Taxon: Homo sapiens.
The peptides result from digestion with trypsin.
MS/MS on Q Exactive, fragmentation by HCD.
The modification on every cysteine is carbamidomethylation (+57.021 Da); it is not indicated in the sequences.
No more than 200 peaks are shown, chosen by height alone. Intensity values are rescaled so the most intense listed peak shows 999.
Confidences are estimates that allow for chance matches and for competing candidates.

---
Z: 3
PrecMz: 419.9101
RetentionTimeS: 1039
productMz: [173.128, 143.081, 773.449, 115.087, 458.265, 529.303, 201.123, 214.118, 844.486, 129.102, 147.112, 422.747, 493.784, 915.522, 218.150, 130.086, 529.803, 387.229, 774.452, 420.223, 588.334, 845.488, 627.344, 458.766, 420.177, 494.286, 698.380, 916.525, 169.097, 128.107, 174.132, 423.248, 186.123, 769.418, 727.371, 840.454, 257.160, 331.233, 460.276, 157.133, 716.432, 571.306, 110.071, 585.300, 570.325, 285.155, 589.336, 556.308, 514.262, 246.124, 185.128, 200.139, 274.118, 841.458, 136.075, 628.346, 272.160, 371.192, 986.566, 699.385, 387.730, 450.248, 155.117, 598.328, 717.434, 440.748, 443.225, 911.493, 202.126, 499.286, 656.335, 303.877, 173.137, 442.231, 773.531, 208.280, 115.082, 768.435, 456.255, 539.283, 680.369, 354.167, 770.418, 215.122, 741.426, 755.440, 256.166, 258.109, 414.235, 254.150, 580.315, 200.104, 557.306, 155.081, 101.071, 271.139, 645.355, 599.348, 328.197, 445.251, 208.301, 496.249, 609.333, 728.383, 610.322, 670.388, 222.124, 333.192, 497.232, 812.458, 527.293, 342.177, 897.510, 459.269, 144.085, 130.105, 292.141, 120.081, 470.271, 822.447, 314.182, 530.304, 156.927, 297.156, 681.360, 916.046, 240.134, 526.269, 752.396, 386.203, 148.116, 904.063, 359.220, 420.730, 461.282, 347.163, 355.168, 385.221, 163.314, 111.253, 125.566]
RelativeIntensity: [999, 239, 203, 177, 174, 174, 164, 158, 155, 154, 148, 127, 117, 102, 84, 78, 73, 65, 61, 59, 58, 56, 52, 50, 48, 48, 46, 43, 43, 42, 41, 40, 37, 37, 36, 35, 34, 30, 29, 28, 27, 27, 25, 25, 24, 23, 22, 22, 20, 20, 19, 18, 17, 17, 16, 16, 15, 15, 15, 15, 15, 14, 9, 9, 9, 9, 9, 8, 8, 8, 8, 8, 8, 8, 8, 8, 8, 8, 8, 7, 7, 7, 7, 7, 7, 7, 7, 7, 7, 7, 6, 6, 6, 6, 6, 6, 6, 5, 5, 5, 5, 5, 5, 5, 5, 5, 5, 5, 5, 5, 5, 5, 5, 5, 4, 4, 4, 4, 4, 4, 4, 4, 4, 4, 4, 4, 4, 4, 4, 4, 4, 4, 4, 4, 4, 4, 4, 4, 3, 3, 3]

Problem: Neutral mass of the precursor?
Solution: Using (m/z − 1.00728) × 3, the mass is 1256.708 Da.

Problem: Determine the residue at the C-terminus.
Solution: Lysine, K.

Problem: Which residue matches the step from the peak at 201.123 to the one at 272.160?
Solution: A residue mass of 71.037, that of alanine (A), matches the observed gap of 71.037.

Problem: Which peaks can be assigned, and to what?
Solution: 101.07 [imm. Q], 115.09 [int AA-CO], 129.10 [y1-H2O+], 130.09 [y1-NH3+], 130.11 [y1-H2O+ M+1], 143.08 [int AA], 144.09 [int AA M+1], 147.11 [y1+], 148.12 [y1+ M+1], 157.13 [int LA-CO], 173.13 [a2+], 174.13 [a2+ M+1], 185.13 [int LA], 186.12 [int GK], 200.10 [int AAG], 200.14 [y2-H2O+], 201.12 [b2+], 202.13 [b2+ M+1], 214.12 [int AAA], 215.12 [int AAA M+1], 218.15 [y2+], 254.15 [b3-H2O+], 256.17 [int LAA], 257.16 [int KQ], 258.11 [int QE], 271.14 [int AAAG], 272.16 [b3+], 285.16 [int AAAA], 314.18 [int GKQ], 328.20 [int AAGK], 331.23 [y3+], 371.19 [int QEL], 385.22 [int AGKQ], 386.20 [int KQE], 387.23 [y7++], 387.73 [y7++ M+1], 414.24 [b5+], 422.75 [y8++], 423.25 [y8++ M+1], 442.23 [int QELA], 443.23 [int GKQE], 458.27 [y9++], 458.77 [y9++ M+1], 459.27 [y9++ M+2], 460.28 [y4+], 461.28 [y4+ M+1], 493.78 [y10++], 494.29 [y10++ M+1], 499.29 [int KQEL], 529.30 [y11++], 529.80 [y11++ M+1], 530.30 [y11++ M+2], 556.31 [b12++], 570.33 [y5-H2O+], 571.31 [y5-NH3+], 588.33 [y5+], 589.34 [y5+ M+1], 670.39 [b8+], 716.43 [y6+], 717.43 [y6+ M+1], 755.44 [y7-H2O+], 773.45 [y7+], 774.45 [y7+ M+1], 844.49 [y8+], 845.49 [y8+ M+1], 897.51 [y9-H2O+], 915.52 [y9+], 916.53 [y9+ M+1], 986.57 [y10+]

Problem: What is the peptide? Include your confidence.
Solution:
* SLAAAAGKQELAK - 99%